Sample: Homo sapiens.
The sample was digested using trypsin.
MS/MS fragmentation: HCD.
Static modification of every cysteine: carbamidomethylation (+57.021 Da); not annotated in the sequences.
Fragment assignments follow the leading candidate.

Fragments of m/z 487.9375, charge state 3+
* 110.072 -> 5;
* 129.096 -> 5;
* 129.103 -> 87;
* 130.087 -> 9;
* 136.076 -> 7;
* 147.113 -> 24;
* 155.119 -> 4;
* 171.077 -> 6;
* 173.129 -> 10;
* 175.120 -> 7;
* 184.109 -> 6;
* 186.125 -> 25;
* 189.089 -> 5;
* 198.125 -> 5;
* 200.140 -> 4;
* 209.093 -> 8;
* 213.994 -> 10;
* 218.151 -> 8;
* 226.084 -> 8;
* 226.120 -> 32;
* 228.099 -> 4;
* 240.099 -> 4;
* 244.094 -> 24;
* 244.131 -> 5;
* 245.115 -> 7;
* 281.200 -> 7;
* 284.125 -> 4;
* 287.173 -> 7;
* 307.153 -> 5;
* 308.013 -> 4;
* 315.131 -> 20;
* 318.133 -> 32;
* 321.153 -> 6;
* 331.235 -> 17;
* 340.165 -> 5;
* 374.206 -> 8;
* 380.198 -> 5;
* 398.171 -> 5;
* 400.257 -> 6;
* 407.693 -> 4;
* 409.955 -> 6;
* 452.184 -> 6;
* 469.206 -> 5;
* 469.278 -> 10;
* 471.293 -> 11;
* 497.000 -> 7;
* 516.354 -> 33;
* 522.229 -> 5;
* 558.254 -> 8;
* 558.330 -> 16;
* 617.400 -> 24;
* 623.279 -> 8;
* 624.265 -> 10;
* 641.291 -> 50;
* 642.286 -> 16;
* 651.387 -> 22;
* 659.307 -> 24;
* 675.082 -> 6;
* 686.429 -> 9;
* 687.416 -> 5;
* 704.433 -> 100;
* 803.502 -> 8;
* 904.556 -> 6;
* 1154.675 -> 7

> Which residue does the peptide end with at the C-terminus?
K (lysine).

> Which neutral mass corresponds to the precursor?
1460.791 Da. Working: subtract the proton mass 1.00728 from the m/z, then multiply by 3.

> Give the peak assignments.
m/z 704.433: y7
m/z 129.103: y1-H2O
m/z 641.291: b6-H2O
m/z 516.354: y5
m/z 226.120: b2-H2O
m/z 186.125: int. GK
m/z 617.400: y6
m/z 659.307: b6
m/z 147.113: y1
m/z 244.094: int. NE
m/z 315.131: int. NEA
m/z 331.235: y3
m/z 686.429: y7-H2O
m/z 130.087: y1-NH3
m/z 218.151: y2
m/z 803.502: y8
m/z 374.206: int. STGK
m/z 558.254: b5
m/z 226.084: int. NE-H2O
m/z 287.173: int. TGK
m/z 321.153: b6-H2O(2+)
m/z 904.556: y9
m/z 400.257: int. TGKI
m/z 171.077: b3-NH3(2+)
m/z 340.165: b3-H2O
m/z 469.206: b4-H2O
m/z 244.131: b2
m/z 189.089: int. ST
m/z 200.140: y2-H2O

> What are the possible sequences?
DKNEATVSTGKIAK - 0.99